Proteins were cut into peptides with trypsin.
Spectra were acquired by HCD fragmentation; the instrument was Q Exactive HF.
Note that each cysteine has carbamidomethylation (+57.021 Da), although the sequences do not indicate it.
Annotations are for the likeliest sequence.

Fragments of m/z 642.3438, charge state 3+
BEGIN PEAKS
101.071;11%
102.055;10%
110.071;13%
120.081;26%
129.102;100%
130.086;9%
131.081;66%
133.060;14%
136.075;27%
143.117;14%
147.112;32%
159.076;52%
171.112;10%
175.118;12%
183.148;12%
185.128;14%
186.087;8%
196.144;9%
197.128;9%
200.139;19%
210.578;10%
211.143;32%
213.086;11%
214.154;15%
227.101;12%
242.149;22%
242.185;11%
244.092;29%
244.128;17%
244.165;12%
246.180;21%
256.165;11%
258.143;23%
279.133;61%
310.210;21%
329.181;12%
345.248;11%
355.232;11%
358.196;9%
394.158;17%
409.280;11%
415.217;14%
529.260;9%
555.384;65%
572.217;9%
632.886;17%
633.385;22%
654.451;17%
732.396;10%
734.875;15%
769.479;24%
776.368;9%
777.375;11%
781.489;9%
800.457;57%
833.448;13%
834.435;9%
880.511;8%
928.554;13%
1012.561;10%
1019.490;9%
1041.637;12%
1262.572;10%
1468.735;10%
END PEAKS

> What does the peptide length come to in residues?
The peptide has 18 residues.

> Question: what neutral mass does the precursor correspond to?
1924.010 Da, obtained as 3 × (m/z − 1.00728).

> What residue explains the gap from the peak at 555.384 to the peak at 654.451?
Peak-to-peak difference 99.067; matches valine (V), residue mass 99.068.

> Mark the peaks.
{"101.071": "immonium Q", "102.055": "immonium E", "129.102": "y1-H2O+", "130.086": "y1-NH3+", "131.081": "a2+", "147.112": "y1+", "159.076": "b2+", "242.149": "internal-AVA", "246.180": "y2+", "258.143": "b3+", "310.210": "internal-VPL", "329.181": "b4+", "345.248": "y3+", "409.280": "internal-VPLV", "555.384": "y5+", "572.217": "internal-PETED", "654.451": "y6+", "734.875": "y13++", "769.479": "y7+", "834.435": "y15++", "880.511": "y8-NH3+", "1012.561": "y9+", "1468.735": "y13+"}

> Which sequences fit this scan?
* SAVAKPETEDQDVPLVVK (almost certain)

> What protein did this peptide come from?
Dolichyl-diphosphooligosaccharide--protein glycosyltransferase subunit 1 (LOC116290634, A0A6P8HEY9, Actinia tenebrosa), residues 81 to 98.